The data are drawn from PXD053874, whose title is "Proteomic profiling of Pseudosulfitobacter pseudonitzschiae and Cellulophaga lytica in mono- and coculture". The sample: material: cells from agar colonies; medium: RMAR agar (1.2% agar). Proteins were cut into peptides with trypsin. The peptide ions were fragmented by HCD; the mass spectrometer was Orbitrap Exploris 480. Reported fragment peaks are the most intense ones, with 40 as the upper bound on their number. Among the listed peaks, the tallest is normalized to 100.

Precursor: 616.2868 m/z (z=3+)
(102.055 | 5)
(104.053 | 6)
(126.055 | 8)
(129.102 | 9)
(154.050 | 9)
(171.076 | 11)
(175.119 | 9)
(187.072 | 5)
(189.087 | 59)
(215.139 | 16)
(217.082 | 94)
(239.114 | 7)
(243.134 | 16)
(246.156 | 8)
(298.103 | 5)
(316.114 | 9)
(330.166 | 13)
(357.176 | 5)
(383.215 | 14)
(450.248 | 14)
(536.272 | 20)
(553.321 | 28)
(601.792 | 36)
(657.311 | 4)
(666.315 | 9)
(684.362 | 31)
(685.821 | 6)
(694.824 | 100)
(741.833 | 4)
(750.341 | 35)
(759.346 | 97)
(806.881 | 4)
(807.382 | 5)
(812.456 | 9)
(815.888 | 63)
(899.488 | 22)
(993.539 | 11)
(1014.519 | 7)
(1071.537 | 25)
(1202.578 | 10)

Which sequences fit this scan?
* SEIEGEMGDSKMGLHAR | secure

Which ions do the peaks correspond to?
102.055	imm. E
104.053	imm. M
175.119	y1
187.072	internal EG
189.087	a2
215.139	internal EI-CO
217.082	b2
243.134	internal EI
246.156	y2
298.103	internal EGE-H2O
316.114	internal EGE
330.166	b3
383.215	y3
450.248	y8^2
536.272	y10^2
553.321	y5
601.792	y11^2
657.311	y12-H2O^2
666.315	y12^2
684.362	y6
685.821	y13-H2O^2
694.824	y13^2
750.341	y14-H2O^2
759.346	y14^2
806.881	y15-H2O^2
807.382	y15-NH3^2
812.456	y7
815.888	y15^2
899.488	y8
1014.519	y9
1071.537	y10
1202.578	y11

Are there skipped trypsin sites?
Count: 1. Location: after K11.

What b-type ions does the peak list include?
b2 and b3.

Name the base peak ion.
Peak m/z 694.824 -> y13^2: the last 13 residues (GEMGDSKMGLHAR), charge 2+.